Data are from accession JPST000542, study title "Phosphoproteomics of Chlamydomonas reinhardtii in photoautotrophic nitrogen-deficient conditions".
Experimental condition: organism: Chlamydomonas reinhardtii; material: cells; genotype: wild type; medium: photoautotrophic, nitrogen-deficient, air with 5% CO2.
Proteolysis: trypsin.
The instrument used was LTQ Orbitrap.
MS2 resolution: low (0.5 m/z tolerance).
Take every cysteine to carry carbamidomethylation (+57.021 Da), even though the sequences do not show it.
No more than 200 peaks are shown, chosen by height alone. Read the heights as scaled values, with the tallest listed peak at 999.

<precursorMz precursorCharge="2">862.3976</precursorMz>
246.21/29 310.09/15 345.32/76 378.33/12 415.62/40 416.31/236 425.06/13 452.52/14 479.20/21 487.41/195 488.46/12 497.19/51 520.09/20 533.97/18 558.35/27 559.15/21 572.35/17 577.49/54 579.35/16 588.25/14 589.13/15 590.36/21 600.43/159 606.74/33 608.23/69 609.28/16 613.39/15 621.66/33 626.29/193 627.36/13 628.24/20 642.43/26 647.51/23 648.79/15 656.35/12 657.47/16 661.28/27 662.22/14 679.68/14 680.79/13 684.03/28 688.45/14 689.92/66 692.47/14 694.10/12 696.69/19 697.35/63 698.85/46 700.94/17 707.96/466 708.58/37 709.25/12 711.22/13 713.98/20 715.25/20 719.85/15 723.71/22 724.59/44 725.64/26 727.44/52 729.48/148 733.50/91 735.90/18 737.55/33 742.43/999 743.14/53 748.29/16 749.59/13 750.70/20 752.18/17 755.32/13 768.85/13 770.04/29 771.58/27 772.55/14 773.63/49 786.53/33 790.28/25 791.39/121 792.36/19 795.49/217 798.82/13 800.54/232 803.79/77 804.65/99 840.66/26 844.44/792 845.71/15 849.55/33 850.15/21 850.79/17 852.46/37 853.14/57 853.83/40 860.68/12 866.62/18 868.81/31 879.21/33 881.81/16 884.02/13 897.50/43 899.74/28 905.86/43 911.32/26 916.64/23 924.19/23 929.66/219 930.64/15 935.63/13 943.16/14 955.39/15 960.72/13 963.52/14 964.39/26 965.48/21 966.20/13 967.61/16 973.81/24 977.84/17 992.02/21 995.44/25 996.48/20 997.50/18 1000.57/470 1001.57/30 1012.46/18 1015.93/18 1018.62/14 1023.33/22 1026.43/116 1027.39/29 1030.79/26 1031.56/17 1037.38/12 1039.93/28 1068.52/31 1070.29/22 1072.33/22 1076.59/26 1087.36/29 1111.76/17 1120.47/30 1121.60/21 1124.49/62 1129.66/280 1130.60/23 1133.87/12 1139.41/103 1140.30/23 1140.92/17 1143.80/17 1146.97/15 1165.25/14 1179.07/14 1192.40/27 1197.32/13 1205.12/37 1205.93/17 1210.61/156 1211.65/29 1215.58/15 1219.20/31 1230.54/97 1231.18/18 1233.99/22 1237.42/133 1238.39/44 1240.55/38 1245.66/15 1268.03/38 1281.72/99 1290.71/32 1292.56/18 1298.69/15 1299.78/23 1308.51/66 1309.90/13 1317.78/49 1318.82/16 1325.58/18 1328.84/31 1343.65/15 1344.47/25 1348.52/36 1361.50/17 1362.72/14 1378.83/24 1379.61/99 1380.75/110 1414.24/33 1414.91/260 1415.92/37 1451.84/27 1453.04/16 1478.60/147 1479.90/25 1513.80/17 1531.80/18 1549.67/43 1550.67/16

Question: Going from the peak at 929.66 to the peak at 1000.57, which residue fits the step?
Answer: Gap 70.91: alanine (A), residue mass 71.04.

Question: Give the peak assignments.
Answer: 246.21 y2 +AR, 345.32 y3 +V, 416.31 y4 +A, 487.41 y5 +A, 600.43 y6 +L, 729.48 y7 +E, 800.54 y8 +A, 929.66 y9 +E, 1000.57 y10 +A, 1129.66 y11 +E, 1230.54 y12 +T, 1317.78 y13 +S, 1414.91 y14 +P, 707.96 y14++, 791.39 y15++ +S[+79.9663], 795.49 b8, 995.44 b10 +EA, 1124.49 b11 +E, 1237.42 b12 +L, 1308.51 b13 +A, 1379.61 b14 +A, 1478.60 b15 +V, 1549.67 b16 +A, 1299.78 y13-H2O, 742.43 y15-H3PO4++, 497.19 b6-H3PO4, 626.29 b7-H3PO4, 697.35 b8-H3PO4, 897.50 b10-H3PO4, 1026.43 b11-H3PO4, 1139.41 b12-H3PO4, 1210.61 b13-H3PO4, 1290.71 b13-H2O, 1281.72 b14-H3PO4, 1380.75 b15-H3PO4, 1451.84 b16-H3PO4, 488.46 y5 isotope, 627.36 b7-H3PO4 isotope, 930.64 y9 isotope, 996.48 b10 isotope, 1001.57 y10 isotope, 1027.39 b11-H3PO4 isotope, 1130.60 y11 isotope, 1140.30 b12-H3PO4 isotope, 1211.65 b13-H3PO4 isotope, 1238.39 b12 isotope, 1318.82 y13 isotope, 1415.92 y14 isotope, 1453.04 b16-H3PO4 isotope, 1550.67 b16 isotope

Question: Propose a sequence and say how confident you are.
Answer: AAS[+79.9663]PSTEAEAELAAVAR [99%]

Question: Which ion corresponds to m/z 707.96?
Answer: For m/z 707.96, the assignment is y14++: the last 14 residues (PSTEAEAELAAVAR), charge 2+.

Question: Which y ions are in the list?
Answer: y2, y3, y4, y5, y6, y7, y8, y9, y10, y11, y12, y13, y14 and y15.